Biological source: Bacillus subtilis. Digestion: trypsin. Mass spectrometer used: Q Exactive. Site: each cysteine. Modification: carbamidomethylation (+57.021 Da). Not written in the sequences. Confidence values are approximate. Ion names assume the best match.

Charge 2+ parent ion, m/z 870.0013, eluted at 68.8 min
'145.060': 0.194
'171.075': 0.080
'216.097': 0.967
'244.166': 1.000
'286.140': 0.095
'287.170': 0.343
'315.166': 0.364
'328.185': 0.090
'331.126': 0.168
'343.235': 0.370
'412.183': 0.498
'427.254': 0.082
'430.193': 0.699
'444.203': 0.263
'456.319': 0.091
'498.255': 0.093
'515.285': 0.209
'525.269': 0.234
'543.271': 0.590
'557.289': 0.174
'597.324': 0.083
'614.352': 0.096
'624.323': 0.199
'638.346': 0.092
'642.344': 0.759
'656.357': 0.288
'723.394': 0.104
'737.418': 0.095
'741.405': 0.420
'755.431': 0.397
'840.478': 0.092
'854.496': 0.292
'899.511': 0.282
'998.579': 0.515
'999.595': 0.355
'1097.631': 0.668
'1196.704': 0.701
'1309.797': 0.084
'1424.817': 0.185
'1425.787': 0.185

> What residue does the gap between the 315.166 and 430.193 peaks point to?
Between the peaks lies a gap of 115.027, matching aspartate (D), for which the residue mass is 115.027.

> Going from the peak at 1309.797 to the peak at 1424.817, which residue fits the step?
Peak-to-peak difference 115.020; matches aspartate (D), residue mass 115.027.

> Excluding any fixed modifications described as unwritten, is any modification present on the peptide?
Nope.

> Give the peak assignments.
y2 +PK (244.166) | y3 +V (343.235) | y4 +L (456.319) | y9 (899.511) | y10 +V (998.579) | y11 +V (1097.631) | y12 +V (1196.704) | y13 +I (1309.797) | y14 +D (1424.817) | b2 +SG (145.060) | b3 +A (216.097) | b4 +V (315.166) | b5 +D (430.193) | b6 +I (543.271) | b7 +V (642.344) | b8 +V (741.405) | b9 +V (840.478) | b5-H2O (412.183) | b6-H2O (525.269) | b7-H2O (624.323) | b8-H2O (723.394) | a4 (287.170) | int(AVD) (286.140) | int(VDI) (328.185) | int(VDIV) (427.254)

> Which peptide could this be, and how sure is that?
1. SGAVDIVVVDSVAALVPK, very strong, 99%

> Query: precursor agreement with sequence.
From the calculated m/z, 870.0011, an error of +0.2 ppm follows.